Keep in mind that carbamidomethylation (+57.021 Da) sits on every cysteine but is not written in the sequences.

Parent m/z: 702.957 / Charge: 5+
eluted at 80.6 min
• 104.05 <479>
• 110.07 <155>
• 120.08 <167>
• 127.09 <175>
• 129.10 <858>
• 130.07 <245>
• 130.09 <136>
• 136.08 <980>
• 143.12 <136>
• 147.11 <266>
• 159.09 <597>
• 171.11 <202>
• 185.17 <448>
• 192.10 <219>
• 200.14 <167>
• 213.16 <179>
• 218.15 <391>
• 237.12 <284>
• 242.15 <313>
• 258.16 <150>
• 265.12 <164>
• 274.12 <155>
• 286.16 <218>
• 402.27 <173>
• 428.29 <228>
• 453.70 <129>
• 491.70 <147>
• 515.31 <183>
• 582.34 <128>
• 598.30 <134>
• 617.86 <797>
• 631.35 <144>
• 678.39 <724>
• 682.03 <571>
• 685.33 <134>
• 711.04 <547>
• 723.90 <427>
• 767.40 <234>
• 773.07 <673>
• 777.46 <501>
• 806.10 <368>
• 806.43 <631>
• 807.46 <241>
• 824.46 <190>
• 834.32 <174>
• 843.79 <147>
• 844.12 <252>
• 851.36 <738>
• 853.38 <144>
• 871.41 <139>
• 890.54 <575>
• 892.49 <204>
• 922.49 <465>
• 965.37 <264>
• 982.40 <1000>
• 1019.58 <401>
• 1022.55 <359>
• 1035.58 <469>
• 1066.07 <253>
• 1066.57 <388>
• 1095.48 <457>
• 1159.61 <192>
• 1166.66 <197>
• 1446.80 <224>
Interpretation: YTDKDNGGMLVWSPYHSIPDAKLDEYIAIAK, probability 99%
Theoretical neutral mass: 3509.7177 Da
Protein match: REST corepressor 3 (RCOR3, Q9P2K3)
Protein positions: 21-51
Observed mass: 3509.749 Da
Peaks accounted for:
- 104.05: imm(M)
- 110.07: imm(H)
- 129.10: y1-H2O
- 130.09: y1-NH3
- 136.08: imm(Y)
- 147.11: y1
- 159.09: imm(W)
- 185.17: int. LV-CO
- 200.14: y2-H2O
- 213.16: int. LV
- 218.15: y2
- 237.12: a2
- 258.16: int. VW-CO
- 265.12: b2
- 274.12: int. WS
- 286.16: int. VW
- 402.27: y4
- 491.70: b9^2
- 582.34: y10^2
- 598.30: int. PYHSI
- 617.86: y11^2
- 682.03: y18^3
- 711.04: y19^3
- 723.90: y13^2
- 773.07: y20^3
- 806.10: y21^3
- 806.43: y21^3+i
- 834.32: b8-NH3
- 843.79: y22^3
- 844.12: y22^3+i
- 851.36: b8
- 892.49: y16^2
- 922.49: y8
- 965.37: b9-NH3
- 982.40: b9
- 1022.55: y18^2
- 1035.58: y9
- 1066.07: y19^2
- 1066.57: y19^2+i
- 1095.48: b10
- 1446.80: y13

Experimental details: Species of origin: Homo sapiens. Conditions of this sample: extract: whole proteome; method: triplex SILAC (light/medium/heavy), basic reversed-phase fractionation, Q Exactive; silac mix: light DMSO, medium lenalidomide 1 uM, heavy lenalidomide 10 uM; fraction: 21. Proteins were subjected to digestion with trypsin. Peptide fragmentation: HCD.